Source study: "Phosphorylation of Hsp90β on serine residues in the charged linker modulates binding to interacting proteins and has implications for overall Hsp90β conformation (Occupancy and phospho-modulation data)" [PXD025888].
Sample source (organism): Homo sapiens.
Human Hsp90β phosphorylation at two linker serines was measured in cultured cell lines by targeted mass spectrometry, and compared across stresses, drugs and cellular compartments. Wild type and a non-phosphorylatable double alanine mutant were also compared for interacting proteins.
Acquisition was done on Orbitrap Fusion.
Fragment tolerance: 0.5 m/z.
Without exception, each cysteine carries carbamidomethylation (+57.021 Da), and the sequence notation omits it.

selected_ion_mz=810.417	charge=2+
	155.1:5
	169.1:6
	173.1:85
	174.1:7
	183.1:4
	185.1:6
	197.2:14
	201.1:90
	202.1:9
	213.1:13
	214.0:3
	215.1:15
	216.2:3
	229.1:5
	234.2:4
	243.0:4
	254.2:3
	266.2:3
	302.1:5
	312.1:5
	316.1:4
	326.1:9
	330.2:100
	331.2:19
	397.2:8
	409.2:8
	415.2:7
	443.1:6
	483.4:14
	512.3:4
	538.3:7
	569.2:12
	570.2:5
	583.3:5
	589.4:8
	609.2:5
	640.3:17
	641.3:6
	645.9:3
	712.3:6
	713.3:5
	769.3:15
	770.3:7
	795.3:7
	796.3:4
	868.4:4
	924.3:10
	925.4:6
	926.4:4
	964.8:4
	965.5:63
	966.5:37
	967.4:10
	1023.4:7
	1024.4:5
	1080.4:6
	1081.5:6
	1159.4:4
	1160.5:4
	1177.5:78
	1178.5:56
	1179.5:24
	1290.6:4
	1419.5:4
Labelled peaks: y1 155.1, y2 254.2, y5 569.2, y6 640.3, y7 769.3, y8 868.4, y9 965.5, y9^2+ 483.4, y11 1177.5, y11^2+ 589.4, y12 1290.6, y12^2+ 645.9, b2 201.1, b3 330.2, b4 443.1, y11-NH3 1160.5, b2-H2O 183.1, b3-H2O 312.1, a2 173.1, a3 302.1, a4 415.2, y5 isotope 570.2, y6 isotope 641.3, y7 isotope 770.3, y9 isotope 966.5, y11 isotope 1178.5
Assignment: TVEIPDPVEAGEEVK[+8.0142] (confident)
Mods: a heavy SILAC label on K15; Molecular formula: C64[13C]6H114N14[15N]2O27; Intensity explained: 70%; Protein: Protein-glutamine gamma-glutamyltransferase 2 (TGM2, P21980); Location: 635-649; Precursor neutral mass: 1618.819 Da